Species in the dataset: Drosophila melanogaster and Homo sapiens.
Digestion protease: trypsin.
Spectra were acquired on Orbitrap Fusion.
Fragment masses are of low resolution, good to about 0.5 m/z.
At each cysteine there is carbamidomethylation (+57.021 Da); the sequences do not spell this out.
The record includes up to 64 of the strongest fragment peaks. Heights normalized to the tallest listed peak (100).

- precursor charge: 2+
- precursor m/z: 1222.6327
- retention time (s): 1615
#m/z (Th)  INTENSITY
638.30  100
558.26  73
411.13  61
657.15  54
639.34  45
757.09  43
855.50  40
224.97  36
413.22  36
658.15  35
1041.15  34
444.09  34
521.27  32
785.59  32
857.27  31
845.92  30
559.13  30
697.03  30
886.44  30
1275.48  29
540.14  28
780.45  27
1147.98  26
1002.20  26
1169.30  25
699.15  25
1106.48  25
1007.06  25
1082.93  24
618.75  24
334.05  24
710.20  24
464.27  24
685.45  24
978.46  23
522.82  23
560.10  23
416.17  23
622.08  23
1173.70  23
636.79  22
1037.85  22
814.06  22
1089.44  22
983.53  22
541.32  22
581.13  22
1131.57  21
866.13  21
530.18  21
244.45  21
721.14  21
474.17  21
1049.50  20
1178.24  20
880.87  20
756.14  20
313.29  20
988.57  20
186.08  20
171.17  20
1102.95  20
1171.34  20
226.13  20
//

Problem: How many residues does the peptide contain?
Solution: Residue count: 22.

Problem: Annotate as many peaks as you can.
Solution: 224.97 -> b2 | 411.13 -> b3 | 444.09 -> y4 | 530.18 -> a4 | 540.14 -> b4-H2O | 558.26 -> b4 | 559.13 -> b4 iso1 | 638.30 -> y6 | 639.34 -> y6 iso1 | 657.15 -> b5 | 756.14 -> b6 | 780.45 -> y15++ | 857.27 -> a7 | 978.46 -> y9 | 1041.15 -> b9 | 1049.50 -> b19++ | 1169.30 -> b10 | 1275.48 -> y12

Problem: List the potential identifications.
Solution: SHWFVVEGVQPTVPENPPPLSK [99%]

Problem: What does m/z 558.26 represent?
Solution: At m/z 558.26 the ion is b4, which denotes the first 4 residues (SHWF), charge 1+.

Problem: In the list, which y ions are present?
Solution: y4, y6, y9, y12 and y15.

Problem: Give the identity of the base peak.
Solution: The peak at m/z 638.30 is y6: the last 6 residues (PPPLSK), charge 1+.